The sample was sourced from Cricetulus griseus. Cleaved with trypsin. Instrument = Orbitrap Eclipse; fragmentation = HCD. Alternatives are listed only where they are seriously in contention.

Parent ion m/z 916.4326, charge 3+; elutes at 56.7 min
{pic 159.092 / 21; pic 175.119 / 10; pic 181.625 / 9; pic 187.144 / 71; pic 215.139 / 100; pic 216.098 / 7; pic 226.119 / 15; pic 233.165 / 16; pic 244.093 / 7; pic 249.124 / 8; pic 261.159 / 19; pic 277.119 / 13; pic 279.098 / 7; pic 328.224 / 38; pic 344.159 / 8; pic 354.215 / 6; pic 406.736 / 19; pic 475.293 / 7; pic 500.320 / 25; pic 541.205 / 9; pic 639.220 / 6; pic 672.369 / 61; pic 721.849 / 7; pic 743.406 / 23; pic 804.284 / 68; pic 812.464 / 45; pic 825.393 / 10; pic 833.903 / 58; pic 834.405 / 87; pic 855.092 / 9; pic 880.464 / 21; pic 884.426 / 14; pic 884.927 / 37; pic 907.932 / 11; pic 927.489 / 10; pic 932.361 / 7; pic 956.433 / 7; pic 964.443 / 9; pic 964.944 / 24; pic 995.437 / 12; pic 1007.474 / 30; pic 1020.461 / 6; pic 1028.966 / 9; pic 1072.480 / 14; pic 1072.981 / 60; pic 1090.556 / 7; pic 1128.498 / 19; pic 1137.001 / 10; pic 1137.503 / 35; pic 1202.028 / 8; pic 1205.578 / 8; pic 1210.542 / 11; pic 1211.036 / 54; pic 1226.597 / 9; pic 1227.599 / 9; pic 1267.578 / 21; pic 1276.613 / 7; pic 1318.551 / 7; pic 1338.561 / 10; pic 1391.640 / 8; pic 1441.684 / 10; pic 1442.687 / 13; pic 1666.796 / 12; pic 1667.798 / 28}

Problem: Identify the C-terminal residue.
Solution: Lysine, K.

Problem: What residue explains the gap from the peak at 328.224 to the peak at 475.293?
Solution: A difference of 147.069 is observed; it matches phenylalanine (F), residue mass 147.068.

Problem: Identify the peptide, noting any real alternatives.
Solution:
1) TLIFESEC(cam)TPQSQC(cam)SVHAPSNLNK: near certain

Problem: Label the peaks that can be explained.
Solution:
a2: 187.144
b2: 215.139
int. QS: 216.098
int. PQ: 226.119
int. FE-CO: 249.124
y2: 261.159
int. FE: 277.119
b3: 328.224
int. QSQ: 344.159
b4: 475.293
y6: 672.369
y7: 743.406
y15-NH3++: 825.393
y15++: 833.903
y15++ iso1: 834.405
y8: 880.464
y16++: 884.426
y17++: 964.443
y18++: 1028.966
y19++: 1072.480
y20-NH3++: 1128.498
y20++: 1137.001
y21-NH3++: 1202.028
y21++: 1210.542
y11: 1226.597
y11 iso1: 1227.599
y13: 1441.684
y13 iso1: 1442.687
y15: 1666.796